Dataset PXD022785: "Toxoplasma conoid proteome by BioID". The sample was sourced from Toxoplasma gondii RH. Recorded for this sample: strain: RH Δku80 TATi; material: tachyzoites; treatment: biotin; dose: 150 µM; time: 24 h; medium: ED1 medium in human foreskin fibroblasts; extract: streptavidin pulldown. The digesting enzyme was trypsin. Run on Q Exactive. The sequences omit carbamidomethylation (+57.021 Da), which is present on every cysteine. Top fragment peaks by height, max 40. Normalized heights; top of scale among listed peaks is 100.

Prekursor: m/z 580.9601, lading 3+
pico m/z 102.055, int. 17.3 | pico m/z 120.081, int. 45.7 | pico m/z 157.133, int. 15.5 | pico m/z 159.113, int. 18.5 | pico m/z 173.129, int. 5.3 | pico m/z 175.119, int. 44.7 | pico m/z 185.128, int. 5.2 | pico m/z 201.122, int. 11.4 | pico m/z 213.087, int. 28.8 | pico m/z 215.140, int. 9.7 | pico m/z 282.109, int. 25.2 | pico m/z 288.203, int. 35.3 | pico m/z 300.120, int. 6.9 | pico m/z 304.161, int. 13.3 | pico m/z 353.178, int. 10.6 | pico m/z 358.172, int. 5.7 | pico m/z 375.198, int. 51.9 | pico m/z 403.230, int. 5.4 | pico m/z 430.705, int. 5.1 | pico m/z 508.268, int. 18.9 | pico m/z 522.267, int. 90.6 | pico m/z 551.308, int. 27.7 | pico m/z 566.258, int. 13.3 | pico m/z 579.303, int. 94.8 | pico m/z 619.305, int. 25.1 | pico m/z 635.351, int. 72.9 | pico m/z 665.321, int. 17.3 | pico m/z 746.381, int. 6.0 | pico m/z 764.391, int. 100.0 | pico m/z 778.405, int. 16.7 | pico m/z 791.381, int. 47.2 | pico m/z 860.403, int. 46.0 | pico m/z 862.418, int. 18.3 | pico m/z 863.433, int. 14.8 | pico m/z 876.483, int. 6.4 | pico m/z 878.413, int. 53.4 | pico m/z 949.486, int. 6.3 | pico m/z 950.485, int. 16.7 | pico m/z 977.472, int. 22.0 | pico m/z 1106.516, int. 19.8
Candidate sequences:
  RFGFAPDSVELFAER (firm, 99%)
Modifications: none
Theoretical neutral mass: 1739.8631 Da
Explained intensity: 79%
Bonds covered: 10 of 14
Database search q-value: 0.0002
Peak labels:
ion	m/z
y1	175.119
y2	304.161
y3	375.198
y4	522.267
y5	635.351
y6	764.391
y8	950.485
b4	508.268
b5	579.303
b7	791.381
b8	878.413
b9	977.472
b10	1106.516
y3-NH3	358.172
y6-H2O	746.381
b8-H2O	860.403
b8-H2O++	430.705
a5	551.308
a9	949.486
int. PD	213.087
int. PDS-H2O	282.109
int. PDS	300.120
imm(E)	102.055
imm(F)	120.081